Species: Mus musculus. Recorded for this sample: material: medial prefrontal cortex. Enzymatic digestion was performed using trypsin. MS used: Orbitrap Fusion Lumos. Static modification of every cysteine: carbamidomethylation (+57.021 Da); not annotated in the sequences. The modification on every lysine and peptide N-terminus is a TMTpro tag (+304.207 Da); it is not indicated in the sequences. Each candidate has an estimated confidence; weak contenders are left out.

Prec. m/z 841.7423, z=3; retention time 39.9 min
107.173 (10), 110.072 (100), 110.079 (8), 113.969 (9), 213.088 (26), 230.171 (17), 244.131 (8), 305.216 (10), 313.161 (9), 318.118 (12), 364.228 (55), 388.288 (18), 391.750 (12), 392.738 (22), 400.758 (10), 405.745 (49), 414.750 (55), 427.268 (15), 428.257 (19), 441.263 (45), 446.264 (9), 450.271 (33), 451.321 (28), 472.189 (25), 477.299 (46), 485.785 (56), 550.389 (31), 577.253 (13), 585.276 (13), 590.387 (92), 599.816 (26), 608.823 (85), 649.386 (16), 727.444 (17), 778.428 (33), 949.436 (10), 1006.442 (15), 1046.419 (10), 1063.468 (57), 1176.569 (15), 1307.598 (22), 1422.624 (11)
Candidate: TAIHTAAMDMLGGSGVENQCR (99%)
Modifications: only the fixed ones
Molecular formula: C96[13C]7H172N30[15N]2O35S3
Calculated mass: 2522.2001 Da
Precursor mass error: +2.0 ppm
Ion assignments: 110.07 [imm H], 244.13 [internal TAA], 305.22 [tag ion], 318.12 [y2-NH3], 364.23 [b4^2+], 405.75 [b5-H2O^2+], 414.75 [b5^2+], 441.26 [b6-H2O^2+], 450.27 [b6^2+], 477.30 [b2], 485.79 [b7^2+], 577.25 [y4], 590.39 [b3], 599.82 [b9-H2O^2+], 608.82 [b9^2+], 727.44 [b4], 949.44 [y8], 1006.44 [y9], 1046.42 [y10-NH3], 1063.47 [y10], 1176.57 [y11], 1307.60 [y12], 1422.62 [y13]